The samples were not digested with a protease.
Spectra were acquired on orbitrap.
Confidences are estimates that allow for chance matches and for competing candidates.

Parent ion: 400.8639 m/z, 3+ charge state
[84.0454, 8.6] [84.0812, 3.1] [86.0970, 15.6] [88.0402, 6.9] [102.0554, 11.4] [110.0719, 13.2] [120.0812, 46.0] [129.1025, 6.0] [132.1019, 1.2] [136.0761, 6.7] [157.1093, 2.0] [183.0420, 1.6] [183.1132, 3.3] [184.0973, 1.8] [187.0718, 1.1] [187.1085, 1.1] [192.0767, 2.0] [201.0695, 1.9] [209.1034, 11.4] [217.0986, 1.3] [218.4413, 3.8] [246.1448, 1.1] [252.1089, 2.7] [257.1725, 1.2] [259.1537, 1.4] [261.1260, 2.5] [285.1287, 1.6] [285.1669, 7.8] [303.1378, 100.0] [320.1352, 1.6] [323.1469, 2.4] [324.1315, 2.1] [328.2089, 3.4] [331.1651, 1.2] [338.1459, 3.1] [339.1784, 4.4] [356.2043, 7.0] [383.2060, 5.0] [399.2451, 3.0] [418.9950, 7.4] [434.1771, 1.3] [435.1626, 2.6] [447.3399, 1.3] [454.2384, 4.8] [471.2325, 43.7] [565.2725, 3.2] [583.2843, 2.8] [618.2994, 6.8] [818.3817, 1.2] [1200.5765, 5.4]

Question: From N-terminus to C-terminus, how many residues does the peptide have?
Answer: It has 10 residues.

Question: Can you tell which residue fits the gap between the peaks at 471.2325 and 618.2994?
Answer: A residue mass of 147.0684, that of phenylalanine (F), matches the observed gap of 147.0669.

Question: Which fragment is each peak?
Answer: 120.0812 (Imm-F), 471.2325 (b4), 86.0970 (Imm-L/I), 110.0719 (Imm-H), 102.0554 (Imm-E), 209.1034 (internal-AH), 84.0454 (Imm-E-H2O), 285.1669 (b2), 356.2043 (b3), 88.0402 (Imm-D), 618.2994 (b5), 1200.5765 (p), 383.2060 (y3), 454.2384 (y4), 339.1784 (b3-NH3), 328.2089 (a3), 565.2725 (y5-H2O), 338.1459 (internal-EAH), 583.2843 (y5), 252.1089 (internal-HN), 323.1469 (internal-AHN), 320.1352 (internal-EAH-H2O), 132.1019 (y1), 257.1725 (a2), 818.3817 (b7), 246.1448 (y2), 187.0718 (internal-AD)

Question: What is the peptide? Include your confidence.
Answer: RQADFEAHNI
Confidence: very strong, 99%
Competing matches: nothing close

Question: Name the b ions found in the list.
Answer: b2, b3, b4, b5 and b7.

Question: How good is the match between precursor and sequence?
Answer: The computed m/z is 400.8634; the error is therefore +1.3 ppm.

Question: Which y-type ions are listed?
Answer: y1, y2, y3, y4 and y5.

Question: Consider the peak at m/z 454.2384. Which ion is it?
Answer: The m/z 454.2384 peak is y4, meaning the last 4 residues (AHNI), charge 1+.